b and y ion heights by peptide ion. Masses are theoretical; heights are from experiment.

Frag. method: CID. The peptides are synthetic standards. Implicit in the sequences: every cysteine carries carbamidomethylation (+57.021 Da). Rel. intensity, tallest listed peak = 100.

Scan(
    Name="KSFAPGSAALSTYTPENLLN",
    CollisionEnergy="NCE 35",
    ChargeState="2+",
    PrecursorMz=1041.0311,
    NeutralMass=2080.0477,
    ms2=[(359.229, 1, "y3"), (363.203, 1, "b3"), (434.240, 17, "b4"), (465.756, 1, "b10(2+)"), (473.272, 1, "y4"), (509.272, 1, "b11(2+)"), (531.293, 1, "b5"), (559.796, 1, "b12(2+)"), (588.314, 1, "b6"), (602.314, 1, "y5"), (641.327, 1, "b13(2+)"), (675.346, 3, "b7"), (699.367, 50, "y6"), (740.378, 1, "b15(2+)"), (746.383, 9, "b8"), (800.415, 33, "y7"), (804.899, 1, "b16(2+)"), (817.420, 14, "b9"), (861.920, 3, "b17(2+)"), (918.462, 24, "b18(2+)"), (930.504, 53, "b10"), (963.478, 8, "y8"), (1017.536, 16, "b11"), (1064.526, 9, "y9"), (1118.584, 17, "b12"), (1151.558, 21, "y10"), (1264.642, 13, "y11"), (1281.647, 52, "b13"), (1335.679, 6, "y12"), (1382.695, 100, "b14"), (1406.716, 2, "y13"), (1479.748, 1, "b15"), (1493.748, 1, "y14"), (1550.770, 1, "y15"), (1608.790, 5, "b16"), (1647.822, 23, "y16"), (1718.859, 3, "y17"), (1722.833, 2, "b17"), (1835.917, 1, "b18"), (1865.928, 1, "y18"), (1949.001, 1, "b19"), (1952.960, 1, "y19")]
)

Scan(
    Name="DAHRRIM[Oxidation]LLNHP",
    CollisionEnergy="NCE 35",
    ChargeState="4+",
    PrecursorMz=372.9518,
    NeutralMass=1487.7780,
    ms2=[(116.071, 16, "y1"), (127.068, 1, "y2(2+)"), (160.749, 1, "b4(3+)"), (184.090, 1, "y3(2+)"), (187.071, 32, "b2"), (250.477, 2, "b6(3+)"), (253.130, 5, "y2"), (297.174, 1, "y5(2+)"), (299.489, 21, "b7(3+)"), (318.670, 2, "b5(2+)"), (324.130, 3, "b3"), (337.184, 26, "b8(3+)"), (337.192, 26, "y8(3+)"), (367.172, 29, "y3"), (389.226, 4, "y9(3+)"), (412.893, 3, "b10(3+)"), (427.234, 10, "y7(2+)"), (434.912, 37, "y10(3+)"), (448.730, 10, "b7(2+)"), (480.231, 8, "b4"), (480.257, 8, "y4"), (505.272, 61, "b8(2+)"), (505.284, 61, "y8(2+)"), (561.814, 10, "b9(2+)"), (583.335, 1, "y9(2+)"), (593.341, 2, "y5"), (618.835, 100, "b10(2+)"), (636.332, 1, "b5"), (740.376, 1, "y6"), (853.460, 1, "y7")]
)

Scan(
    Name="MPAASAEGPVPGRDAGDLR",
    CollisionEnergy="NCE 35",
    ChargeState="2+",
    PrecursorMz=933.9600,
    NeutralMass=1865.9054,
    ms2=[(288.203, 24, "y2"), (300.138, 1, "b3"), (371.175, 1, "b4"), (403.230, 1, "y3"), (458.207, 1, "b5"), (460.251, 1, "y4"), (528.283, 1, "y10(2+)"), (529.244, 1, "b6"), (531.289, 20, "y5"), (576.810, 1, "y11(2+)"), (605.320, 11, "y12(2+)"), (611.306, 1, "b13(2+)"), (646.315, 2, "y6"), (658.286, 5, "b7"), (705.360, 1, "y14(2+)"), (715.308, 1, "b8"), (732.849, 1, "b16(2+)"), (748.876, 1, "y15(2+)"), (784.395, 2, "y16(2+)"), (790.362, 2, "b17(2+)"), (802.417, 1, "y7"), (812.361, 1, "b9"), (819.913, 11, "y17(2+)"), (859.438, 2, "y8"), (868.440, 2, "y18(2+)"), (911.429, 10, "b10"), (956.491, 3, "y9"), (1008.482, 1, "b11"), (1055.559, 1, "y10"), (1065.503, 1, "b12"), (1152.612, 1, "y11"), (1209.633, 13, "y12"), (1221.604, 3, "b13"), (1336.631, 41, "b14"), (1338.676, 1, "y13"), (1407.669, 1, "b15"), (1409.713, 1, "y14"), (1464.690, 2, "b16"), (1496.745, 1, "y15"), (1567.782, 1, "y16"), (1579.717, 100, "b17"), (1692.801, 3, "b18")]
)

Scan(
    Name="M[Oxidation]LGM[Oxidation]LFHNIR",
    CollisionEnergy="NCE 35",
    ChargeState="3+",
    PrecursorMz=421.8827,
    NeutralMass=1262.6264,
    ms2=[(175.119, 1, "y1"), (261.127, 6, "b2"), (270.156, 6, "y4(2+)"), (288.203, 2, "y2"), (318.148, 1, "b3"), (343.690, 20, "y5(2+)"), (402.246, 6, "y3"), (465.184, 1, "b4"), (473.750, 4, "y7(2+)"), (502.261, 100, "y8(2+)"), (539.305, 5, "y4"), (545.265, 1, "b9(2+)"), (558.803, 8, "y9(2+)"), (578.268, 1, "b5"), (686.373, 2, "y5"), (725.336, 1, "b6"), (799.457, 1, "y6")]
)

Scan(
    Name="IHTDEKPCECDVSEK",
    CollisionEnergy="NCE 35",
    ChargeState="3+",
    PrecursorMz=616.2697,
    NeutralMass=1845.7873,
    ms2=[(176.603, 1, "b3(2+)"), (182.097, 1, "y3(2+)"), (234.116, 3, "b4(2+)"), (251.150, 19, "b2"), (276.155, 1, "y2"), (289.145, 1, "y5(2+)"), (352.198, 1, "b3"), (363.187, 1, "y3"), (369.160, 1, "y6(2+)"), (411.211, 1, "b7(2+)"), (433.682, 1, "y7(2+)"), (462.256, 11, "y4"), (467.225, 3, "b4"), (491.227, 1, "b8(2+)"), (513.697, 1, "y8(2+)"), (555.748, 1, "b9(2+)"), (562.223, 7, "y9(2+)"), (577.283, 1, "y5"), (596.267, 2, "b5"), (626.271, 2, "y10(2+)"), (635.763, 1, "b10(2+)"), (690.792, 18, "y11(2+)"), (693.277, 8, "b11(2+)"), (724.362, 1, "b6"), (737.313, 1, "y6"), (742.811, 1, "b12(2+)"), (748.306, 5, "y12(2+)"), (786.327, 1, "b13(2+)"), (798.829, 100, "y13(2+)"), (821.415, 1, "b7"), (850.848, 2, "b14(2+)"), (866.356, 1, "y7"), (867.359, 2, "y14(2+)"), (981.446, 1, "b8"), (1026.387, 1, "y8"), (1110.488, 1, "b9"), (1123.439, 5, "y9"), (1251.534, 1, "y10"), (1380.577, 1, "y11")]
)

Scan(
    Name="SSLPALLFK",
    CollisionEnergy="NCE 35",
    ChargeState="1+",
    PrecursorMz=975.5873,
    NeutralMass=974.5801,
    ms2=[(288.155, 1, "b3"), (294.181, 3, "y2"), (385.208, 1, "b4"), (407.265, 17, "y3"), (456.245, 4, "b5"), (520.349, 15, "y4"), (569.329, 13, "b6"), (591.386, 2, "y5"), (682.413, 11, "b7"), (688.439, 100, "y6"), (801.523, 21, "y7"), (829.482, 7, "b8"), (888.555, 1, "y8")]
)

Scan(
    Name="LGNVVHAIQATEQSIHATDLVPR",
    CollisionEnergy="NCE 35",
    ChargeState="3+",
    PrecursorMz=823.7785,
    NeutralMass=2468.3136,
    ms2=[(272.172, 5, "y2"), (285.156, 4, "b3"), (300.179, 1, "y5(2+)"), (346.198, 1, "b7(2+)"), (371.240, 4, "y3"), (384.224, 4, "b4"), (386.222, 1, "y7(2+)"), (454.751, 9, "y8(2+)"), (483.293, 5, "b5"), (484.324, 31, "y4"), (502.288, 1, "b10(2+)"), (511.293, 1, "y9(2+)"), (599.351, 6, "y5"), (617.333, 2, "b12(2+)"), (620.352, 12, "b6"), (681.362, 1, "b13(2+)"), (683.360, 5, "y12(2+)"), (691.389, 14, "b7"), (700.399, 16, "y6"), (733.884, 6, "y13(2+)"), (769.402, 10, "y14(2+)"), (771.436, 27, "y7"), (781.420, 5, "b15(2+)"), (804.473, 14, "b8"), (833.431, 4, "y15(2+)"), (849.950, 15, "b16(2+)"), (885.468, 11, "b17(2+)"), (889.973, 31, "y16(2+)"), (908.495, 41, "y8"), (925.492, 32, "y17(2+)"), (932.531, 6, "b9"), (935.992, 4, "b18(2+)"), (993.506, 100, "b19(2+)"), (994.021, 100, "y18(2+)"), (1003.568, 5, "b10"), (1021.579, 6, "y9"), (1043.556, 40, "y19(2+)"), (1050.048, 7, "b20(2+)"), (1093.090, 3, "y20(2+)"), (1099.582, 22, "b21(2+)"), (1104.616, 5, "b11"), (1108.611, 10, "y10"), (1150.111, 3, "y21(2+)"), (1178.622, 2, "y22(2+)"), (1233.659, 7, "b12"), (1236.670, 4, "y11"), (1361.717, 3, "b13"), (1365.712, 1, "y12"), (1448.749, 3, "b14"), (1466.760, 2, "y13"), (1537.797, 1, "y14"), (1561.833, 4, "b15"), (1665.855, 1, "y15"), (1698.892, 1, "b16"), (1778.940, 1, "y16")]
)

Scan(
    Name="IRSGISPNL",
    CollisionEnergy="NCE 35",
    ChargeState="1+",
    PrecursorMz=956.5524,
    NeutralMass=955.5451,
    ms2=[(270.192, 1, "b2"), (343.198, 6, "y3"), (357.224, 1, "b3"), (414.246, 2, "b4"), (430.230, 5, "y4"), (527.330, 3, "b5"), (614.362, 9, "b6"), (687.367, 2, "y7"), (711.415, 2, "b7"), (825.458, 15, "b8"), (843.468, 100, "y8")]
)

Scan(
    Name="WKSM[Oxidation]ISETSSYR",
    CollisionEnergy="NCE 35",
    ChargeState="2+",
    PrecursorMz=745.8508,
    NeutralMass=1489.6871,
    ms2=[(315.182, 18, "b2"), (338.182, 2, "y2"), (375.186, 1, "b6(2+)"), (402.214, 4, "b3"), (415.188, 1, "y7(2+)"), (425.214, 5, "y3"), (490.231, 1, "b8(2+)"), (512.246, 10, "y4"), (545.248, 3, "y9(2+)"), (549.249, 2, "b4"), (577.263, 1, "b10(2+)"), (588.764, 2, "y10(2+)"), (613.294, 19, "y5"), (652.811, 25, "y11(2+)"), (658.795, 2, "b11(2+)"), (662.333, 10, "b5"), (742.337, 1, "y6"), (749.365, 1, "b6"), (829.369, 50, "y7"), (878.408, 5, "b7"), (942.453, 20, "y8"), (979.455, 4, "b8"), (1066.487, 2, "b9"), (1089.488, 13, "y9"), (1153.519, 1, "b10"), (1176.520, 100, "y10"), (1304.615, 1, "y11"), (1316.583, 2, "b11")]
)